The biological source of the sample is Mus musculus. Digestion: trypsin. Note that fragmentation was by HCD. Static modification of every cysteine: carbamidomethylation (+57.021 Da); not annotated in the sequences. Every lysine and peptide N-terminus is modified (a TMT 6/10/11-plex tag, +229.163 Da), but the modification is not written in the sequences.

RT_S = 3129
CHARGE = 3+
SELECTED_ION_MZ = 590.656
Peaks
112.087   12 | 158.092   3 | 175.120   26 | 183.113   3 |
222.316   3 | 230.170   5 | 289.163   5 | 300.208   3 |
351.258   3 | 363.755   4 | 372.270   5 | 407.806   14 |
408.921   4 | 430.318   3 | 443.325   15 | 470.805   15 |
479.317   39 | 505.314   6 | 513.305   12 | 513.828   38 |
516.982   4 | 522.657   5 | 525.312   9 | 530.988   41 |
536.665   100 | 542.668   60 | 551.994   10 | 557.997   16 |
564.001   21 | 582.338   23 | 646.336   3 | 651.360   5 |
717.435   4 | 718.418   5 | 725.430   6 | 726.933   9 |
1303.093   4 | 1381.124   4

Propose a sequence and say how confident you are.
KRVDS(ph)PM(ox)LNR
Certainty: very high, 99%

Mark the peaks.
- 112.087: Imm-R-NH3
- 158.092: y1-NH3
- 175.120: y1
- 230.170: cleaved tag
- 289.163: y2
- 363.755: b2-NH3 2+
- 372.270: b2 2+
- 470.805: b4-NH3 2+
- 479.317: b4 2+
- 513.828: b5-H3PO4 2+
- 557.997: prec-H3PO4 3+
- 582.338: y5-CH4SO
- 646.336: y5